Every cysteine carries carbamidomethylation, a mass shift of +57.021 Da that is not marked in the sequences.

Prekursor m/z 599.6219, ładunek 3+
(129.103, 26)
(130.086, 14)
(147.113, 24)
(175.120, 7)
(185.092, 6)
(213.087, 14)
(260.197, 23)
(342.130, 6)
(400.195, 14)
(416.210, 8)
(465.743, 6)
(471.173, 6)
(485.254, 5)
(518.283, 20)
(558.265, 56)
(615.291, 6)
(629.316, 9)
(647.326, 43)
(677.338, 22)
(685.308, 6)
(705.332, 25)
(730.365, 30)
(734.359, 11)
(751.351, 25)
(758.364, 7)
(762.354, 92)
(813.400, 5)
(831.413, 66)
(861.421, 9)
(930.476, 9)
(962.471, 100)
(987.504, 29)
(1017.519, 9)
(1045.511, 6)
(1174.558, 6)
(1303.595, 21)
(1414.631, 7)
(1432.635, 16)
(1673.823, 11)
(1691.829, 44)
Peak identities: -
Shortlist: unidentified

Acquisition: The biological source of the sample is Enterobacter cloacae. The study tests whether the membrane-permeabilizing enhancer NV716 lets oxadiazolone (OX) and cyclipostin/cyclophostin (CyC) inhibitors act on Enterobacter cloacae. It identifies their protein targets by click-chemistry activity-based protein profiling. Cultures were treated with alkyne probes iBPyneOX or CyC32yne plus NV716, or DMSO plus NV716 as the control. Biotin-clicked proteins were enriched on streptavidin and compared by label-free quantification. Recorded for this sample: strain: ATCC 23355; material: cell lysate; extract: streptavidin enrichment of click-labelled proteins. Protease: trypsin. The instrument was Q Exactive Plus. Where isotope peaks gave a fragment's charge, it was converted to its singly charged m/z.